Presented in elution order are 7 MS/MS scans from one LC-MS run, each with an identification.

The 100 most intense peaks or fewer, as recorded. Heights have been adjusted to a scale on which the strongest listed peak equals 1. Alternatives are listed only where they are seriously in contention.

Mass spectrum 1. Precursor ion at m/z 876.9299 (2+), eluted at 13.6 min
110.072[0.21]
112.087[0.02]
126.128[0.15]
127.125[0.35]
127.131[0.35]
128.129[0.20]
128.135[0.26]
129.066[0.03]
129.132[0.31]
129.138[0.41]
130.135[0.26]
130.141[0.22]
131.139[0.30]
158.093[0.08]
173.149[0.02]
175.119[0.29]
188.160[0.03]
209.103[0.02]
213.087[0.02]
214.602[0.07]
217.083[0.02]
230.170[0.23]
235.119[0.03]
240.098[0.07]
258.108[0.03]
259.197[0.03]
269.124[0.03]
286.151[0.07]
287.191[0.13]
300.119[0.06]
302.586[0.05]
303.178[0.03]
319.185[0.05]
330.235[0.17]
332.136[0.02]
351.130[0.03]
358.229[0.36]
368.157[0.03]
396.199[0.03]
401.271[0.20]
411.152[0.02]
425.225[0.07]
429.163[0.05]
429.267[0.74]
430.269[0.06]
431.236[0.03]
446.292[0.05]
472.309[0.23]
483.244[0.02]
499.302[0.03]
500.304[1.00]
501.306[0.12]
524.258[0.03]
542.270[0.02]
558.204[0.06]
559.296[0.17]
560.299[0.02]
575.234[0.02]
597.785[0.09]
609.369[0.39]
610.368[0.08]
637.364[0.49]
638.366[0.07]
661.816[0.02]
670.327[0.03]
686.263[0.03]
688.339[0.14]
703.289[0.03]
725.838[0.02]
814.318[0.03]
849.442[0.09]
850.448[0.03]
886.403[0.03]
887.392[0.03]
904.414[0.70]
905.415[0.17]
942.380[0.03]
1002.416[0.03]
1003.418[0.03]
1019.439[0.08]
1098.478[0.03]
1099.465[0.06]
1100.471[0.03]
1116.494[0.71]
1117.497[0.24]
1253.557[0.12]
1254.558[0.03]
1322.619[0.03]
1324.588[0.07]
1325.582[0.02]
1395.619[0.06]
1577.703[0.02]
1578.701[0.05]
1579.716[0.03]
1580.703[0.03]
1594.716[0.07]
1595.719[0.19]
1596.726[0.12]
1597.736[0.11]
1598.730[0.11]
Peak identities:
m/z 175.119: y1 +R
m/z 303.178: y2 +Q
m/z 431.236: y3 +Q
m/z 559.296: y4 +Q
m/z 688.339: y5 +E
m/z 904.414: y7 +SE
m/z 1019.439: y8 +D
m/z 1116.494: y9 +P
m/z 1253.557: y10 +H
m/z 1324.588: y11 +A
m/z 1395.619: y12 +A
m/z 287.191: b1 +[TMT6plex]-G
m/z 358.229: b2 +A
m/z 429.267: b3 +A
m/z 500.304: b4 +A
m/z 637.364: b5 +H
m/z 849.442: b7 +PD
m/z 425.225: b7^2
m/z 597.785: b10^2 +SEE
m/z 1322.619: b11 +Q
m/z 661.816: b11^2
m/z 725.838: b12^2 +Q
m/z 158.093: y1-NH3
m/z 286.151: y2-NH3
m/z 542.270: y4-NH3
m/z 670.327: y5-H2O
m/z 886.403: y7-H2O
m/z 887.392: y7-NH3
m/z 1002.416: y8-NH3
m/z 1098.478: y9-H2O
m/z 1099.465: y9-NH3
m/z 524.258: b9-H2O^2
m/z 259.197: a1
m/z 330.235: a2
m/z 401.271: a3
m/z 472.309: a4
m/z 609.369: a5
m/z 209.103: int AH
m/z 213.087: int PD
m/z 217.083: int SE
m/z 235.119: int HP
m/z 240.098: int EQ-H2O
m/z 258.108: int EQ
m/z 300.119: int PDS
m/z 429.163: int PDSE
m/z 558.204: int PDSEE
m/z 686.263: int PDSEEQ
m/z 110.072: imm. H
m/z 112.087: imm. R-NH3
m/z 230.170: whole tag
m/z 126.128: reporter
m/z 127.125: reporter
m/z 127.131: reporter
m/z 128.129: reporter
m/z 128.135: reporter
m/z 129.132: reporter
m/z 129.138: reporter
m/z 130.135: reporter
m/z 130.141: reporter
m/z 131.139: reporter
m/z 430.269: b3 13C
m/z 501.306: b4 13C
m/z 560.299: y4 13C
m/z 610.368: a5 13C
m/z 638.366: b5 13C
m/z 850.448: b7 13C
m/z 905.415: y7 13C
m/z 1003.418: y8-NH3 13C
m/z 1100.471: y9-NH3 13C
m/z 1117.497: y9 13C
m/z 1254.558: y10 13C
m/z 1325.582: y11 13C
Suggested sequence: [TMT6plex]-GAAAHPDSEEQQQR
P(correct): 0.99
Monoisotopic mass: 1751.8390 Da
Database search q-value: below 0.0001
Taxon: Mus musculus

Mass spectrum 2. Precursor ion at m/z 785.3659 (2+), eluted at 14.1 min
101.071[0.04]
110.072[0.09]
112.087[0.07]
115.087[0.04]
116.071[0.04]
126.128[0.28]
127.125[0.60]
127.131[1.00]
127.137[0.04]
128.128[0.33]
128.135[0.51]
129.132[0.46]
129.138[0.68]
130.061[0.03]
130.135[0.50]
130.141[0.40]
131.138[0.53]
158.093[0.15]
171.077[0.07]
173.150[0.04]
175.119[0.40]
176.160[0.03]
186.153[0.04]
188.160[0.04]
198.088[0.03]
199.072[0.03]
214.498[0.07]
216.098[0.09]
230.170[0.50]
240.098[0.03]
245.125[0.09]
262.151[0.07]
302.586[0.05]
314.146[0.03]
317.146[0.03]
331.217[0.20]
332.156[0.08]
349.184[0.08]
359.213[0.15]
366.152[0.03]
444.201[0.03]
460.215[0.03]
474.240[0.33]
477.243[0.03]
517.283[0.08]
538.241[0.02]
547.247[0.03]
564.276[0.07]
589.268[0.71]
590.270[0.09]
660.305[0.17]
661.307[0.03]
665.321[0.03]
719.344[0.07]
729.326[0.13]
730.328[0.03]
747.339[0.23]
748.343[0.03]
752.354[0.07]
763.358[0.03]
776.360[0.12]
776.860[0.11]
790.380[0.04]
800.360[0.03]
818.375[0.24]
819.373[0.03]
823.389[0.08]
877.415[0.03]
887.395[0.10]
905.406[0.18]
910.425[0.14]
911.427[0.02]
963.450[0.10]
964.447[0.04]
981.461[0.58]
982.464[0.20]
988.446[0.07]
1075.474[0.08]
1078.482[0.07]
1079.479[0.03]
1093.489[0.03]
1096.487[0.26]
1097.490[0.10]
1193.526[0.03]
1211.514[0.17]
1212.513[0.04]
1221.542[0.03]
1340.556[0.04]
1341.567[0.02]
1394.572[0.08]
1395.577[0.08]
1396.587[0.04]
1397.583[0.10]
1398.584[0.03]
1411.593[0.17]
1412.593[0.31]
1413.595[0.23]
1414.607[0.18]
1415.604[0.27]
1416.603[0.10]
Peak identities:
m/z 175.119: y1 +R
m/z 262.151: y2 +S
m/z 349.184: y3 +S
m/z 477.243: y4 +Q
m/z 564.276: y5 +S
m/z 665.321: y6 +T
m/z 752.354: y7 +S
m/z 823.389: y8 +A
m/z 910.425: y9 +S
m/z 981.461: y10 +A
m/z 1096.487: y11 +D
m/z 1211.514: y12 +D
m/z 359.213: b1 +[TMT6plex]-E
m/z 474.240: b2 +D
m/z 589.268: b3 +D
m/z 660.305: b4 +A
m/z 747.339: b5 +S
m/z 818.375: b6 +A
m/z 905.406: b7 +S
m/z 1093.489: b9 +TS
m/z 1221.542: b10 +Q
m/z 158.093: y1-NH3
m/z 245.125: y2-NH3
m/z 332.156: y3-NH3
m/z 460.215: y4-NH3
m/z 547.247: y5-NH3
m/z 963.450: y10-H2O
m/z 1078.482: y11-H2O
m/z 729.326: b5-H2O
m/z 800.360: b6-H2O
m/z 887.395: b7-H2O
m/z 988.446: b8-H2O
m/z 1075.474: b9-H2O
m/z 331.217: a1
m/z 719.344: a5
m/z 790.380: a6
m/z 877.415: a7
m/z 776.360: precursor-H2O^2
m/z 198.088: int SQ-H2O
m/z 216.098: int SQ
m/z 317.146: int TSQ
m/z 101.071: imm. Q
m/z 112.087: imm. R-NH3
m/z 230.170: whole tag
m/z 126.128: reporter
m/z 127.125: reporter
m/z 127.131: reporter
m/z 127.137: reporter
m/z 128.128: reporter
m/z 128.135: reporter
m/z 129.132: reporter
m/z 129.138: reporter
m/z 130.135: reporter
m/z 130.141: reporter
m/z 131.138: reporter
m/z 590.270: b3 13C
m/z 661.307: b4 13C
m/z 730.328: b5-H2O 13C
m/z 748.343: b5 13C
m/z 776.860: precursor-H2O^2 13C
m/z 819.373: b6 13C
m/z 911.427: y9 13C
m/z 964.447: y10-H2O 13C
m/z 982.464: y10 13C
m/z 1079.479: y11-H2O 13C
m/z 1097.490: y11 13C
m/z 1212.513: y12 13C
Suggested sequence: [TMT6plex]-EDDASASTSQSSR
P(correct): 0.99
Monoisotopic mass: 1568.7117 Da
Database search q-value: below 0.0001
Taxon: Mus musculus

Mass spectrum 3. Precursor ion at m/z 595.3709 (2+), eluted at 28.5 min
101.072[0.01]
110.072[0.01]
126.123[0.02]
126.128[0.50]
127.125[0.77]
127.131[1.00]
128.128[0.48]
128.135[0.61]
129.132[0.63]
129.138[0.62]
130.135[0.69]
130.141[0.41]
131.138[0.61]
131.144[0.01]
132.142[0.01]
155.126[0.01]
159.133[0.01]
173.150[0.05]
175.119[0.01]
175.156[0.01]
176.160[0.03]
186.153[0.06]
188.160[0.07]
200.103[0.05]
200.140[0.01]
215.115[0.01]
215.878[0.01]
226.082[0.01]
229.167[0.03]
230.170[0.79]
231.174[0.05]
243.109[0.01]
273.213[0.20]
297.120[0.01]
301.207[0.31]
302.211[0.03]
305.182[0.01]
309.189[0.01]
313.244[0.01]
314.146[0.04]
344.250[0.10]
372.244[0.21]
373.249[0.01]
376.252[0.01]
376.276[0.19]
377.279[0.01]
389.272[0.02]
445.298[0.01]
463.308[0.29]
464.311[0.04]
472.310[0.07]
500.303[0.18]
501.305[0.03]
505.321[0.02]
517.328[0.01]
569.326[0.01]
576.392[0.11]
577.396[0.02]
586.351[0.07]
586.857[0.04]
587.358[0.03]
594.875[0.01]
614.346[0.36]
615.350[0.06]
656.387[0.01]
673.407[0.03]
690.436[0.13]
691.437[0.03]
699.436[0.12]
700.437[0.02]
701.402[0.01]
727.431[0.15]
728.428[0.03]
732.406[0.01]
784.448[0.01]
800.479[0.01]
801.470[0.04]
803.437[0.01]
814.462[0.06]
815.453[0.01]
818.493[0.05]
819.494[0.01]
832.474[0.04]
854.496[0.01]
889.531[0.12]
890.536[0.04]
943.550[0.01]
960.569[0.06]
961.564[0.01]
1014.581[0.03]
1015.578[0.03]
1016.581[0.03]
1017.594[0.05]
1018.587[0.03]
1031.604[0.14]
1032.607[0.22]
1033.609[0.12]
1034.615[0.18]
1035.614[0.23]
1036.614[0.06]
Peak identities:
m/z 376.276: y1 +K[TMT6plex]
m/z 463.308: y2 +S
m/z 576.392: y3 +I
m/z 690.436: y4 +N
m/z 818.493: y5 +Q
m/z 889.531: y6 +A
m/z 301.207: b1 +[TMT6plex]-A
m/z 372.244: b2 +A
m/z 500.303: b3 +Q
m/z 614.346: b4 +N
m/z 727.431: b5 +I
m/z 814.462: b6 +S
m/z 445.298: y2-H2O
m/z 673.407: y4-NH3
m/z 800.479: y5-H2O
m/z 801.470: y5-NH3
m/z 273.213: a1
m/z 344.250: a2
m/z 472.310: a3
m/z 586.351: a4
m/z 699.436: a5
m/z 200.103: int AQ
m/z 215.115: int QN-CO
m/z 243.109: int QN
m/z 314.146: int AQN
m/z 101.072: imm. Q
m/z 230.170: whole tag
m/z 126.123: reporter
m/z 126.128: reporter
m/z 127.125: reporter
m/z 127.131: reporter
m/z 128.128: reporter
m/z 128.135: reporter
m/z 129.132: reporter
m/z 129.138: reporter
m/z 130.135: reporter
m/z 130.141: reporter
m/z 131.138: reporter
m/z 131.144: reporter
m/z 132.142: reporter 13C
m/z 231.174: whole tag 13C
m/z 302.211: b1 13C
m/z 373.249: b2 13C
m/z 377.279: y1 13C
m/z 464.311: y2 13C
m/z 501.305: b3 13C
m/z 577.396: y3 13C
m/z 587.358: a4 13C
m/z 615.350: b4 13C
m/z 691.437: y4 13C
m/z 700.437: a5 13C
m/z 728.428: b5 13C
m/z 819.494: y5 13C
m/z 890.536: y6 13C
Suggested sequence: [TMT6plex]-AAQNISK[TMT6plex]
P(correct): 0.99
Monoisotopic mass: 1188.7232 Da
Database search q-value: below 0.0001
Taxon: Mus musculus

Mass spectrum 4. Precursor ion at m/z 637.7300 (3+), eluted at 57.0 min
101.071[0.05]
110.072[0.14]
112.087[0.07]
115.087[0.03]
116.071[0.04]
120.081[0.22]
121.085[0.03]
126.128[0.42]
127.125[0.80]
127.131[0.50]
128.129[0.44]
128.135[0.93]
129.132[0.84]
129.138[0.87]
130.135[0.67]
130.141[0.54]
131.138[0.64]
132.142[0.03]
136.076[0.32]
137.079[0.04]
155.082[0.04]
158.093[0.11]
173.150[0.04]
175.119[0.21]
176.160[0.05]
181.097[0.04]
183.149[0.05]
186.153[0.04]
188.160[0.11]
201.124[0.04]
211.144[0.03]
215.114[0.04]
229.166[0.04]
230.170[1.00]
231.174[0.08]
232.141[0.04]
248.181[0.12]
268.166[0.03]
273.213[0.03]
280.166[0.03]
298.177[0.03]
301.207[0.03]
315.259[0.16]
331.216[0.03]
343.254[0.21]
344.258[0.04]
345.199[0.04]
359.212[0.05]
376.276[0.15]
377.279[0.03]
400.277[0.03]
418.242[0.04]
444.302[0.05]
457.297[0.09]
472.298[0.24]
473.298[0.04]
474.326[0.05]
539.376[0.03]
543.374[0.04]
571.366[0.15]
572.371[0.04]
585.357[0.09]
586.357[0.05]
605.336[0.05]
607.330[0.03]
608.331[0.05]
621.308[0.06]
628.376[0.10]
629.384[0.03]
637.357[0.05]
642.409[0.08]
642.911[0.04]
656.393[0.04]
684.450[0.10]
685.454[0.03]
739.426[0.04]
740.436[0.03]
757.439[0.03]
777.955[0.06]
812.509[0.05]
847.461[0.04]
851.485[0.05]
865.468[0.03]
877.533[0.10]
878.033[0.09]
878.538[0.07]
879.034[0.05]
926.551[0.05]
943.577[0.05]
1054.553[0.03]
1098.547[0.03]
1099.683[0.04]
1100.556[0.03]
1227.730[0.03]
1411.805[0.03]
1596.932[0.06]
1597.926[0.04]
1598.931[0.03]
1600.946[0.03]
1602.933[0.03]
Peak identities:
m/z 175.119: y1 +R
m/z 232.141: y2 +G
m/z 418.242: y4 +SV
m/z 628.376: y6 +PL
m/z 1099.683: y8 +NK[TMT6plex]
m/z 1227.730: y9 +Q
m/z 343.254: b1 +[TMT6plex]-I
m/z 472.298: b2 +E
m/z 571.366: b3 +V
m/z 684.450: b4 +L
m/z 812.509: b5 +Q
m/z 926.551: b6 +N
m/z 642.409: b7^2 +K[TMT6plex]
m/z 158.093: y1-NH3
m/z 215.114: y2-NH3
m/z 315.259: a1
m/z 444.302: a2
m/z 543.374: a3
m/z 280.166: int PLS-H2O
m/z 298.177: int PLS
m/z 101.071: imm. Q
m/z 112.087: imm. R-NH3
m/z 230.170: whole tag
m/z 126.128: reporter
m/z 127.125: reporter
m/z 127.131: reporter
m/z 128.129: reporter
m/z 128.135: reporter
m/z 129.132: reporter
m/z 129.138: reporter
m/z 130.135: reporter
m/z 130.141: reporter
m/z 131.138: reporter
m/z 132.142: reporter 13C
m/z 231.174: whole tag 13C
m/z 344.258: b1 13C
m/z 473.298: b2 13C
m/z 572.371: b3 13C
m/z 629.384: y6 13C
m/z 642.911: b7^2 13C
m/z 685.454: b4 13C
Suggested sequence: [TMT6plex]-IEVLQNK[TMT6plex]PLSVGR
P(correct): 0.90
Monoisotopic mass: 1910.1719 Da
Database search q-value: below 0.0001
Taxon: Mus musculus

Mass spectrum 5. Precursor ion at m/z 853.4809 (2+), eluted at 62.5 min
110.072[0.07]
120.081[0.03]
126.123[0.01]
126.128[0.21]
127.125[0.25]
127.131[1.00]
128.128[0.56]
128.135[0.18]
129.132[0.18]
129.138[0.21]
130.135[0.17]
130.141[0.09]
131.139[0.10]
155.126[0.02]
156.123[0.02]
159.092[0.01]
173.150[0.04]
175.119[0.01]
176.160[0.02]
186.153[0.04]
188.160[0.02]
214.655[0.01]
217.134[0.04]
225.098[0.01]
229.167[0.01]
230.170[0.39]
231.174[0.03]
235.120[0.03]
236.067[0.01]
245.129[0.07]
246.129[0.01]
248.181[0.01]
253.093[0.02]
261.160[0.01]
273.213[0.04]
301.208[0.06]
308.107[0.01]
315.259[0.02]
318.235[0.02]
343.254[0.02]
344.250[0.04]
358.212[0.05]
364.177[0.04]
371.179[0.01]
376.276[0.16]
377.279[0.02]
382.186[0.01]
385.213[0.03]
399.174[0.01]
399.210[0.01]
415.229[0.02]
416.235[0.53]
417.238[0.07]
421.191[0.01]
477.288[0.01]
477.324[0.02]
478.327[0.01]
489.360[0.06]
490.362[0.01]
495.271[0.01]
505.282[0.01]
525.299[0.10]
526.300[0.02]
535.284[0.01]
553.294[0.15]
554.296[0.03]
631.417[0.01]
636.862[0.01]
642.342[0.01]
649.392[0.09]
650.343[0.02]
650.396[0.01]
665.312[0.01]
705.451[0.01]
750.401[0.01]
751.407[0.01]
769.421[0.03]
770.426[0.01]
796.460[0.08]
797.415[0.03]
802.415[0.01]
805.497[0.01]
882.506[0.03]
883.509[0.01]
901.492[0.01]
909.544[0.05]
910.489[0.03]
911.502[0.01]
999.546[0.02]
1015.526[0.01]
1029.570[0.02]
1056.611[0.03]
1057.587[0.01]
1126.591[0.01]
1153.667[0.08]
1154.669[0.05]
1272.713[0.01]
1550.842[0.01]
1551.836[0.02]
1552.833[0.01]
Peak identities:
m/z 376.276: y1 +K[TMT6plex]
m/z 489.360: y2 +I
m/z 649.392: y3 +C[Carbamidomethyl]
m/z 796.460: y4 +F
m/z 909.544: y5 +L
m/z 1056.611: y6 +F
m/z 1153.667: y7 +P
m/z 301.208: b1 +[TMT6plex]-A
m/z 416.235: b2 +D
m/z 553.294: b3 +H
m/z 650.343: b4 +P
m/z 797.415: b5 +F
m/z 399.210: b5^2
m/z 535.284: b3-H2O
m/z 273.213: a1
m/z 525.299: a3
m/z 769.421: a5
m/z 217.134: int PF-CO
m/z 225.098: int DH-CO
m/z 235.120: int HP
m/z 245.129: int PF
m/z 253.093: int DH
m/z 261.160: int FL
m/z 308.107: int FC[Carbamidomethyl]
m/z 358.212: int PFL
m/z 382.186: int HPF
m/z 421.191: int LFC[Carbamidomethyl]
m/z 495.271: int HPFL
m/z 505.282: int PFLF
m/z 665.312: int PFLFC[Carbamidomethyl]
m/z 110.072: imm. H
m/z 120.081: imm. F
m/z 230.170: whole tag
m/z 126.123: reporter
m/z 126.128: reporter
m/z 127.125: reporter
m/z 127.131: reporter
m/z 128.128: reporter
m/z 128.135: reporter
m/z 129.132: reporter
m/z 129.138: reporter
m/z 130.135: reporter
m/z 130.141: reporter
m/z 131.139: reporter
m/z 231.174: whole tag 13C
m/z 246.129: int PF 13C
m/z 377.279: y1 13C
m/z 417.238: b2 13C
m/z 490.362: y2 13C
m/z 526.300: a3 13C
m/z 554.296: b3 13C
m/z 650.396: y3 13C
m/z 770.426: a5 13C
m/z 1154.669: y7 13C
Suggested sequence: [TMT6plex]-ADHPFLFC[Carbamidomethyl]IK[TMT6plex]
P(correct): 0.99
Monoisotopic mass: 1704.9427 Da
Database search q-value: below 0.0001
Taxon: Gallus gallus

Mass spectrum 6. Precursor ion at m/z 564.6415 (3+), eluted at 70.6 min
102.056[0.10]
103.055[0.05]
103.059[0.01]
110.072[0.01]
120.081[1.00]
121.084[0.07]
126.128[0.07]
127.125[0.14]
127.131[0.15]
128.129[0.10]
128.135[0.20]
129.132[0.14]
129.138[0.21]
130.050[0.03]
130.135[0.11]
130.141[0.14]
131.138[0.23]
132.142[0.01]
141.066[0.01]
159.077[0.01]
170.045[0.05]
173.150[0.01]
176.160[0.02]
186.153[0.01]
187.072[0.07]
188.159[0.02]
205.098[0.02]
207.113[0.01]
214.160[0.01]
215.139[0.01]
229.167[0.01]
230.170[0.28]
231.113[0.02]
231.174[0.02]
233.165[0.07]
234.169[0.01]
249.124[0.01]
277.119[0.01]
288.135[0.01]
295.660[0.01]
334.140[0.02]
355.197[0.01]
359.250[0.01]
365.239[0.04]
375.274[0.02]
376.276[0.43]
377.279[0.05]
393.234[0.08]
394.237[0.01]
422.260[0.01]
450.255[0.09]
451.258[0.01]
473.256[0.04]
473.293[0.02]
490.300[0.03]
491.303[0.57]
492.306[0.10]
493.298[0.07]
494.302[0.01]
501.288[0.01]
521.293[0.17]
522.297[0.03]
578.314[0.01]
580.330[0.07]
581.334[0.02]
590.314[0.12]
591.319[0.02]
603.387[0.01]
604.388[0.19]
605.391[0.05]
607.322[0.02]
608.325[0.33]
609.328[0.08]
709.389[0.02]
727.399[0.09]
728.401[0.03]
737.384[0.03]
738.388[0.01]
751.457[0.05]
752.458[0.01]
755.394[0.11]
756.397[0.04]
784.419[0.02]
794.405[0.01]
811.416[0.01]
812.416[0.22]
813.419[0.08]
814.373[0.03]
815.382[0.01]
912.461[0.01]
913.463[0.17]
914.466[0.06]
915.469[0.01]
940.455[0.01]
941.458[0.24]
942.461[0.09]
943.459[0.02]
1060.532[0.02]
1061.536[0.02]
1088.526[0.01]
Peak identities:
m/z 376.276: y1 +K[TMT6plex]
m/z 491.303: y2 +D
m/z 604.388: y3 +I
m/z 751.457: y4 +F
m/z 393.234: b1 +[TMT6plex]-Y
m/z 450.255: b2 +G
m/z 521.293: b3 +A
m/z 608.325: b4 +S
m/z 755.394: b5 +F
m/z 812.416: b6 +G
m/z 941.458: b7 +E
m/z 1088.526: b8 +F
m/z 359.250: y1-NH3
m/z 473.293: y2-H2O
m/z 590.314: b4-H2O
m/z 737.384: b5-H2O
m/z 794.405: b6-H2O
m/z 365.239: a1
m/z 422.260: a2
m/z 493.298: a3
m/z 580.330: a4
m/z 727.399: a5
m/z 784.419: a6
m/z 913.463: a7
m/z 1060.532: a8
m/z 141.066: int AS-H2O
m/z 159.077: int AS
m/z 187.072: int GE
m/z 205.098: int FG
m/z 249.124: int EF-CO
m/z 277.119: int EF
m/z 334.140: int FGE
m/z 102.056: imm. E
m/z 120.081: imm. F
m/z 230.170: whole tag
m/z 126.128: reporter
m/z 127.125: reporter
m/z 127.131: reporter
m/z 128.129: reporter
m/z 128.135: reporter
m/z 129.132: reporter
m/z 129.138: reporter
m/z 130.135: reporter
m/z 130.141: reporter
m/z 131.138: reporter
m/z 103.059: imm. E 13C
m/z 121.084: imm. F 13C
m/z 132.142: reporter 13C
m/z 231.174: whole tag 13C
m/z 377.279: y1 13C
m/z 394.237: b1 13C
m/z 451.258: b2 13C
m/z 492.306: y2 13C
m/z 494.302: a3 13C
m/z 522.297: b3 13C
m/z 581.334: a4 13C
m/z 591.319: b4-H2O 13C
m/z 605.391: y3 13C
m/z 609.328: b4 13C
m/z 728.401: a5 13C
m/z 738.388: b5-H2O 13C
m/z 752.458: y4 13C
m/z 756.397: b5 13C
m/z 813.419: b6 13C
m/z 914.466: a7 13C
m/z 915.469: a7 13C2
m/z 942.461: b7 13C
m/z 943.459: b7 13C2
m/z 1061.536: a8 13C
Suggested sequence: [TMT6plex]-YGASFGEFIDK[TMT6plex]
P(correct): 0.99
Monoisotopic mass: 1690.8972 Da
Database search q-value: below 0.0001
Taxon: Mus musculus

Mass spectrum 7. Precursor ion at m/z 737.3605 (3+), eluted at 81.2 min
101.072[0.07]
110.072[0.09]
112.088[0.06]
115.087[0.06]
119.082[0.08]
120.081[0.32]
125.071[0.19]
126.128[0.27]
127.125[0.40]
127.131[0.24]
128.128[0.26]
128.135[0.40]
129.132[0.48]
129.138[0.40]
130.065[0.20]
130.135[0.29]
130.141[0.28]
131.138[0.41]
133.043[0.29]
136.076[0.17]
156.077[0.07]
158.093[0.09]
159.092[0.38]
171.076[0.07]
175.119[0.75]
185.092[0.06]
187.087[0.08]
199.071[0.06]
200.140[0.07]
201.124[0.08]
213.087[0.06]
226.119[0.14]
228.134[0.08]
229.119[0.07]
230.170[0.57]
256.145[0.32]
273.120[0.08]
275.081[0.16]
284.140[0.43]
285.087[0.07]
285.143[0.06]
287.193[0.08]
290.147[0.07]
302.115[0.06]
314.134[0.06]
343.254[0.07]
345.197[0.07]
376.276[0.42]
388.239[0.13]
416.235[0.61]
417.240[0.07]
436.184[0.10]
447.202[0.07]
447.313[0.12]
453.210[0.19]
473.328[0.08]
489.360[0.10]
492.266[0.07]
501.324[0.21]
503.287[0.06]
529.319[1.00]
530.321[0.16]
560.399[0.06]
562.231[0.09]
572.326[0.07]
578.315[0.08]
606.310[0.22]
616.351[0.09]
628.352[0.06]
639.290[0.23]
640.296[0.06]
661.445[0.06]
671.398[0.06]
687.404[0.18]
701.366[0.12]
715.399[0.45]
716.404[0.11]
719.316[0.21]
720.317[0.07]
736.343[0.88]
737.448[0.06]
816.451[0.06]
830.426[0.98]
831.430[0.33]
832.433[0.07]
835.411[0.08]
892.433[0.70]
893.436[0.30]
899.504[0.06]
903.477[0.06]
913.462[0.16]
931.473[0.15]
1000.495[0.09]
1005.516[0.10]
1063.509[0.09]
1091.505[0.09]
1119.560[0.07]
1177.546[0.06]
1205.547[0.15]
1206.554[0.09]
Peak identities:
m/z 175.119: y1 +R
m/z 290.147: y2 +D
m/z 453.210: y3 +Y
m/z 639.290: y4 +W
m/z 835.411: y6 +VP
m/z 892.433: y7 +G
m/z 1005.516: y8 +I
m/z 1119.560: y9 +N
m/z 287.193: b1 +[TMT6plex]-G
m/z 416.235: b2 +E
m/z 529.319: b3 +L
m/z 715.399: b4 +W
m/z 830.426: b5 +D
m/z 931.473: b6 +T
m/z 1091.505: b7 +C[Carbamidomethyl]
m/z 1205.547: b8 +N
m/z 158.093: y1-NH3
m/z 273.120: y2-NH3
m/z 436.184: y3-NH3
m/z 719.316: y5-NH3
m/z 913.462: b6-H2O
m/z 388.239: a2
m/z 501.324: a3
m/z 687.404: a4
m/z 903.477: a6
m/z 1063.509: a7
m/z 1177.546: a8
m/z 200.140: int NI-CO
m/z 228.134: int NI
m/z 256.145: int PW-CO
m/z 275.081: int C[Carbamidomethyl]N
m/z 284.140: int PW
m/z 302.115: int WD
m/z 447.202: int PWY
m/z 562.231: int PWYD
m/z 112.088: imm. R-NH3
m/z 133.043: imm. C(cam)
m/z 136.076: imm. Y
m/z 159.092: imm. W
m/z 230.170: whole tag
m/z 126.128: reporter
m/z 127.125: reporter
m/z 127.131: reporter
m/z 128.128: reporter
m/z 128.135: reporter
m/z 129.132: reporter
m/z 129.138: reporter
m/z 130.135: reporter
m/z 130.141: reporter
m/z 131.138: reporter
m/z 285.143: int PW 13C
m/z 417.240: b2 13C
m/z 530.321: b3 13C
m/z 640.296: y4 13C
m/z 716.404: b4 13C
m/z 720.317: y5-NH3 13C
m/z 831.430: b5 13C
m/z 832.433: b5 13C2
m/z 893.436: y7 13C
m/z 1206.554: b8 13C
Suggested sequence: [TMT6plex]-GELWDTC[Carbamidomethyl]NIGVPWYDR
P(correct): 0.99
Monoisotopic mass: 2209.0465 Da
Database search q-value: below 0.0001
Taxon: Mus musculus

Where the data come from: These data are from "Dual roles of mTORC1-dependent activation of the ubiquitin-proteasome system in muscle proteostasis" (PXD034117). Sample species: Mus musculus. Recorded for this sample: material: skeletal muscle. Digestion enzyme: trypsin. Spectra from Q Exactive HF.